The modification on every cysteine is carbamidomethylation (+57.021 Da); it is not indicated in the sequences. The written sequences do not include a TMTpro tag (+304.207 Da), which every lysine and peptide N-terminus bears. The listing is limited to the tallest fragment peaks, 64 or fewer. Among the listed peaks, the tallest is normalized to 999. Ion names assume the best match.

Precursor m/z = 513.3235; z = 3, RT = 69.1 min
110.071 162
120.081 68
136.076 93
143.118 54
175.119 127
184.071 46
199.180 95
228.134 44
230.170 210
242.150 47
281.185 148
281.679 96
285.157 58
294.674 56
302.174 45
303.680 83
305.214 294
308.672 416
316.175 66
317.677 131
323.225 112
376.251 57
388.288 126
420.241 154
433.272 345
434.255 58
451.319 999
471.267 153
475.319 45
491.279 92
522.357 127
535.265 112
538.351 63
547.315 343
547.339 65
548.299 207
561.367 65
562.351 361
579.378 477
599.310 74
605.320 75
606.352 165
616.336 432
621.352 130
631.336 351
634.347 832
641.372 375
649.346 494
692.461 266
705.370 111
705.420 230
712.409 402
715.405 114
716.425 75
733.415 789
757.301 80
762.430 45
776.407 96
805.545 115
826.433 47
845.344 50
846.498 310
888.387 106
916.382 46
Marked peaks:
  242.150 LQ internal
  281.679 y2-17^2
  305.214 cleaved tag
  433.272 b1
  451.319 y1
  547.315 b2
  561.367 y2-18
  562.351 y2-17
  579.378 y2
  606.352 a3
  616.336 b3-18
  634.347 b3
  692.461 y3
  705.420 a4
  715.405 b4-18
  733.415 b4
  805.545 y4
  846.498 b5
Call: QNSVLLQK, 0.99
PTMs: only the fixed ones
Elemental formula: C56[13C]14H122N14[15N]4O19
Calculated mass: 1536.9485 Da
Precursor error: +0.1 ppm
Bonds covered: 7 of 7
Taxon: Mus musculus
Measured neutral mass: 1536.949 Da
Residues the ladder does not order: none

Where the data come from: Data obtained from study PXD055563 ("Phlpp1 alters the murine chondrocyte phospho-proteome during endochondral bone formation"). Taxon: Mus musculus. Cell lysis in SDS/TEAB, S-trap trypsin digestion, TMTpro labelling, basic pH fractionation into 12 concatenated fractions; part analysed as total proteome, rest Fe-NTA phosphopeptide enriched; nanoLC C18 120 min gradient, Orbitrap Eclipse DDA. Experimental condition: material: chondrocytes; extract: total protein (unenriched); fraction: 01. The digest was prepared with trypsin.